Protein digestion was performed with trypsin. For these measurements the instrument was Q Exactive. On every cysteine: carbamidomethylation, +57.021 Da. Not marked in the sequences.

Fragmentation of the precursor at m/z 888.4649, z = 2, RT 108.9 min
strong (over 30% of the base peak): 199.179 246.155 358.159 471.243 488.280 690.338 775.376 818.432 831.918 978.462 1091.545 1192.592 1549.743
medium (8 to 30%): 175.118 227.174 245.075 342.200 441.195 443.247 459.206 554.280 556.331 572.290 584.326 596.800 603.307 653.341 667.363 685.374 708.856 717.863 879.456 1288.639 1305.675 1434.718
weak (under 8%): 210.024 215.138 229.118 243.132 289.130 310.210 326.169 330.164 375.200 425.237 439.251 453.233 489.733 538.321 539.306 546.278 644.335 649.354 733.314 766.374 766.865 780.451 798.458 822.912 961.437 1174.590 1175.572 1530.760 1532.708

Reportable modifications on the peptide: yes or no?
None to report.

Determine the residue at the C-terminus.
Arginine (R)

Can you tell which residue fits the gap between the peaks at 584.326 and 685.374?
Gap 101.048: threonine (T), residue mass 101.048.

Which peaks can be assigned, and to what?
  175.118 y1
  246.155 y2
  375.200 y3
  488.280 y4
  603.307 y5
  690.338 y6
  818.432 y7
  978.462 y8
  489.733 y8 2+
  1091.545 y9
  546.278 y9 2+
  1192.592 y10
  596.800 y10 2+
  1305.675 y11
  653.341 y11 2+
  1434.718 y12
  717.863 y12 2+
  1549.743 y13
  775.376 y13 2+
  831.918 y14 2+
  227.174 b2
  342.200 b3
  471.243 b4
  584.326 b5
  685.374 b6
  798.458 b7
  1288.639 b11
  1530.760 b13
  961.437 y8-NH3
  1174.590 y10-H2O
  1175.572 y10-NH3
  644.335 y11-H2O 2+
  708.856 y12-H2O 2+
  1532.708 y13-NH3
  766.374 y13-H2O 2+
  766.865 y13-NH3 2+
  822.912 y14-H2O 2+
  453.233 b4-H2O
  667.363 b6-H2O
  780.451 b7-H2O
  199.179 a2
  443.247 a4
  556.331 a5
  879.456 prec-H2O 2+
  215.138 internal LT
  229.118 internal LD
  243.132 internal EL
  245.075 internal DE
  289.130 internal CK
  358.159 internal LDE
  459.206 internal DELT

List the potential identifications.
ILDELTLCKSDLEAR
Certainty: very high

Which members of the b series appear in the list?
b2, b3, b4, b5, b6, b7, b11 and b13.

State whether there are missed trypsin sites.
1, after K9.